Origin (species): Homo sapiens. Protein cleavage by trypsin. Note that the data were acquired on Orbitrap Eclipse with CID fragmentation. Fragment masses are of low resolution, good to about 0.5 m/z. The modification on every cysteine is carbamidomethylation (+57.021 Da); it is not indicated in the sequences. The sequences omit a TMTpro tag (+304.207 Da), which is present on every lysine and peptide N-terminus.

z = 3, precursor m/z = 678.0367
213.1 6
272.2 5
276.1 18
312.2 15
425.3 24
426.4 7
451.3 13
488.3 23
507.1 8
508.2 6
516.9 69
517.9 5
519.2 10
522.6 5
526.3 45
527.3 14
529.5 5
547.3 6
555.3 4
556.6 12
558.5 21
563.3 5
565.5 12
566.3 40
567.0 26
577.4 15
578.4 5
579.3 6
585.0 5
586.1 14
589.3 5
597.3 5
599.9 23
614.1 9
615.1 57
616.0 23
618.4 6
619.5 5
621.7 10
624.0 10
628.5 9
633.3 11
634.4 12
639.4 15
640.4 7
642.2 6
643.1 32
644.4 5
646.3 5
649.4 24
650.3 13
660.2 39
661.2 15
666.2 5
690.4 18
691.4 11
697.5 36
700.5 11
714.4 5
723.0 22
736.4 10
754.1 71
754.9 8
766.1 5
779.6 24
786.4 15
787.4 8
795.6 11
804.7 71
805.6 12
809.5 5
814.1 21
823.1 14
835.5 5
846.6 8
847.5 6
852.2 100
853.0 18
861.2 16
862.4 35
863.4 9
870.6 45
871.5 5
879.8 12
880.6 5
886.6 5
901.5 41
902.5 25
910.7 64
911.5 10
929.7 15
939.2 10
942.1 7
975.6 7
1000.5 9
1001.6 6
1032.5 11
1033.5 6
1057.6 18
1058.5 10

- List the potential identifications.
  VDVEDLGVDFLTIVGH
ID confidence: confident
Not ruled out: none in contention

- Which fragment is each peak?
  * 213.1 = y2
* 312.2 = y3
* 425.3 = y4
* 526.3 = y5
* 639.4 = y6
* 786.4 = y7
* 901.5 = y8
* 451.3 = y8(2+)
* 1000.5 = y9
* 1057.6 = y10
* 529.5 = y10(2+)
* 586.1 = y11(2+)
* 643.1 = y12(2+)
* 519.2 = b2
* 618.4 = b3
* 862.4 = b5
* 975.6 = b6
* 1032.5 = b7
* 566.3 = b8(2+)
* 624.0 = b9(2+)
* 697.5 = b10(2+)
* 754.1 = b11(2+)
* 804.7 = b12(2+)
* 861.2 = b13(2+)
* 910.7 = b14(2+)
* 939.2 = b15(2+)
* 615.1 = b9-H2O(2+)
* 795.6 = b12-H2O(2+)
* 852.2 = b13-H2O(2+)
* 426.4 = y4 M+1
* 527.3 = y5 M+1
* 640.4 = y6 M+1
* 787.4 = y7 M+1
* 863.4 = b5 M+1
* 902.5 = y8 M+1
* 1001.6 = y9 M+1
* 1033.5 = b7 M+1
* 1058.5 = y10 M+1

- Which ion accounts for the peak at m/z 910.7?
  That peak, m/z 910.7, is b14(2+): the first 14 residues (VDVEDLGVDFLTIV), charge 2+.